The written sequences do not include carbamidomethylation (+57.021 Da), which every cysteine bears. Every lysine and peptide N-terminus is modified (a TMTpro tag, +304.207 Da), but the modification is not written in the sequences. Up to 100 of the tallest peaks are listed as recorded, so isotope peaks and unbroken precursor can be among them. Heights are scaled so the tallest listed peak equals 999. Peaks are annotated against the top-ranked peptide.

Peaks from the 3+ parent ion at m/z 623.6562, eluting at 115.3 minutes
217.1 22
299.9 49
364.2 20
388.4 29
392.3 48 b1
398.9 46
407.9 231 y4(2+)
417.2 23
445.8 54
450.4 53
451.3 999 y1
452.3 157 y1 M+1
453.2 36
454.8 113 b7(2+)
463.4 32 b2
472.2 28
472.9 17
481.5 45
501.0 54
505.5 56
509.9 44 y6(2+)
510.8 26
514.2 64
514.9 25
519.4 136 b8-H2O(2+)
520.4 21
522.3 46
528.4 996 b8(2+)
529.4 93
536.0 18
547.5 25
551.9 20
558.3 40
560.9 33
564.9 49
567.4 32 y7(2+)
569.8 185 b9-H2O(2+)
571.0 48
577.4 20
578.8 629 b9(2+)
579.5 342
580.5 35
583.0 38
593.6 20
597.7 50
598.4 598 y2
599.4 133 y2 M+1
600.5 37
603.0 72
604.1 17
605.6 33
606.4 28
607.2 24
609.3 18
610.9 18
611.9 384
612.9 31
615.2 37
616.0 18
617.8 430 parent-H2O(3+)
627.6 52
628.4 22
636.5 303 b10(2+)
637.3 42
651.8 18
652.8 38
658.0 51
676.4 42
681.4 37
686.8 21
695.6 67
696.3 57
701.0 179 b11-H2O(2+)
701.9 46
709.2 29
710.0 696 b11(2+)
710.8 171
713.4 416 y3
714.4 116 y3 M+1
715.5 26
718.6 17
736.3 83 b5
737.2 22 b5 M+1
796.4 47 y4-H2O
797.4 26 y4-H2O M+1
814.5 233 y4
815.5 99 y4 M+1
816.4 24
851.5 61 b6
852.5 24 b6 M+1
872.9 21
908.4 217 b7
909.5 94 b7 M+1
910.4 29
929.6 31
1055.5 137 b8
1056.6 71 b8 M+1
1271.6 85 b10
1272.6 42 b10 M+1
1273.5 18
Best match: SAGTDDGFTDFK - 99%
Modified residues: only the fixed ones
Theoretical neutral mass: 1867.9449 Da
Mass error: +1.0 ppm
Share of listed intensity explained: 71%
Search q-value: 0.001
Species: Homo sapiens
Observed mass: 1867.947 Da

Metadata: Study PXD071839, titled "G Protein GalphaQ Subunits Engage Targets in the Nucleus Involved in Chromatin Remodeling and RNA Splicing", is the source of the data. The sample is from Homo sapiens. Proximity labeling screen to identify signaling partners of the G protein alpha subunit Galphaq in HEK293A cells using TurboID fused to wild-type or constitutively active (Q209L) Galphaq, with a plasma membrane-targeted TurboID-CaaX as a non-specific control, each in triplicate. Biotinylated proteins were captured by streptavidin and quantified by TMT10plex multiplexed LC-MS/MS. Sample conditions: strain: HEK293A; material: cells; extract: streptavidin pulldown of biotinylated proteins; multiplexed conditions: Galphaq(Q209L)-TurboID, Galphaq(wild type)-TurboID, TurboID-CaaX control. Protein cleavage by trypsin. Precursors were fragmented using CID; instrument: Orbitrap Fusion. Fragment tolerance: 0.5 m/z.